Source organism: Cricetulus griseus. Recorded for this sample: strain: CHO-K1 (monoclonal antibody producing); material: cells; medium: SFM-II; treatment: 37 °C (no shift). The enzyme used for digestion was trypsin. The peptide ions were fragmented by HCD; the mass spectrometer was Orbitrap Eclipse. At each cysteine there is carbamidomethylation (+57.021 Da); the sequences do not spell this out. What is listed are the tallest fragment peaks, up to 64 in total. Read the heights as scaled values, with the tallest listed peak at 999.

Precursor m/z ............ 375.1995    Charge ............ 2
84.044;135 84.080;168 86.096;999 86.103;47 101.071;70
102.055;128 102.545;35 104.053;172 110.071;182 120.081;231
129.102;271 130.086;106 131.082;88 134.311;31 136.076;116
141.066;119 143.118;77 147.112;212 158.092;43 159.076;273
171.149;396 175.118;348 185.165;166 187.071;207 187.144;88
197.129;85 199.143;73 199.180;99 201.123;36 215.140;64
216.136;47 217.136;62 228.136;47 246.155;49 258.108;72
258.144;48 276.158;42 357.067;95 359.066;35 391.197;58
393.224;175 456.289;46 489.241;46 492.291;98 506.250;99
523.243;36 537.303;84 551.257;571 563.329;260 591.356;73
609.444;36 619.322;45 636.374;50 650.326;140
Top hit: GEAVFAR [98%]
Chemical formula: C33H52N10O10
Theoretical neutral mass: 748.3868 Da
Intensity explained: 27%
Bond coverage: 5 of 6
Measured neutral mass: 748.384 Da
Specificity: one end was not made by the enzyme
Order not fixed by the main ion series: G1-E2
Assignments:
84.044;135 [Imm-E-H2O] 84.080;168 [unknown] 86.096;999 [unknown] 86.103;47 [unknown] 101.071;70 [unknown]
102.055;128 [Imm-E] 102.545;35 [unknown] 104.053;172 [unknown] 110.071;182 [unknown] 120.081;231 [Imm-F]
129.102;271 [unknown] 130.086;106 [unknown] 131.082;88 [unknown] 134.311;31 [unknown] 136.076;116 [unknown]
141.066;119 [unknown] 143.118;77 [unknown] 147.112;212 [unknown] 158.092;43 [y1-NH3] 159.076;273 [a2]
171.149;396 [unknown] 175.118;348 [y1] 185.165;166 [unknown] 187.071;207 [b2] 187.144;88 [unknown]
197.129;85 [unknown] 199.143;73 [unknown] 199.180;99 [unknown] 201.123;36 [unknown] 215.140;64 [unknown]
216.136;47 [unknown] 217.136;62 [unknown] 228.136;47 [unknown] 246.155;49 [y2] 258.108;72 [b3]
258.144;48 [unknown] 276.158;42 [unknown] 357.067;95 [unknown] 359.066;35 [unknown] 391.197;58 [unknown]
393.224;175 [y3] 456.289;46 [unknown] 489.241;46 [unknown] 492.291;98 [y4] 506.250;99 [unknown]
523.243;36 [unknown] 537.303;84 [unknown] 551.257;571 [unknown] 563.329;260 [y5] 591.356;73 [unknown]
609.444;36 [unknown] 619.322;45 [unknown] 636.374;50 [unknown] 650.326;140 [unknown]